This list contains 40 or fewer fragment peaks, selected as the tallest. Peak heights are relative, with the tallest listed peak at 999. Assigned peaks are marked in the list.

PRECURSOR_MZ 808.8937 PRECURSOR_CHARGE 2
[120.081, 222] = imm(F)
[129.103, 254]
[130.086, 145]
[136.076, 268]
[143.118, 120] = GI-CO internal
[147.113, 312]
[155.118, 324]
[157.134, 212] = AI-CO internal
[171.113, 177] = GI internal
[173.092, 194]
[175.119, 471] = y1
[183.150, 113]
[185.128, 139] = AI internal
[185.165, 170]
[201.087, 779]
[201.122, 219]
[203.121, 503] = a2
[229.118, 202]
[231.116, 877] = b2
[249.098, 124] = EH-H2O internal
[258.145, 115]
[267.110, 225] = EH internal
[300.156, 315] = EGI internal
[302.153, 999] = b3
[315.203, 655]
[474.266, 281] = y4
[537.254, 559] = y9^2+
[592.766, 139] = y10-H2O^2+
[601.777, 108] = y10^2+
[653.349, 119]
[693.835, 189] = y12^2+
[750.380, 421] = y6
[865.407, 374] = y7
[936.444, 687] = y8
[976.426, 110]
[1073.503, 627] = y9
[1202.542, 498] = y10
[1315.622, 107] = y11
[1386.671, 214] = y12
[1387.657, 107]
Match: VMAIEHADFEGIER
Conf.: secure, 99%
Modifications: none | Elemental formula: C70H109N19O23S | Calculated mass: 1615.7664 Da | Precursor error: +4.0 ppm | Matched intensity: 68% | Cleavages seen: 9 of 13 | Source protein: T-complex protein 1 subunit beta (cct-2, P47207) | Location: 303-316 | Taxon: Caenorhabditis elegans | Order not fixed by the main ion series: V1-M2, F9-E10, G11-E13

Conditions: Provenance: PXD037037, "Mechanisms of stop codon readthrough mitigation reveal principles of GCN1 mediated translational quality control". Species listed for the study: Caenorhabditis elegans and Homo sapiens. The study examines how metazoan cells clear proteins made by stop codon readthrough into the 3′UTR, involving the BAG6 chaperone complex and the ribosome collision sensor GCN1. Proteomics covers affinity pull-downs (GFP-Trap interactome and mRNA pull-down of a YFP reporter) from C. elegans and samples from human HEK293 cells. The enzyme used for digestion was trypsin. Fragment spectra were generated by HCD and measured on Q Exactive HF.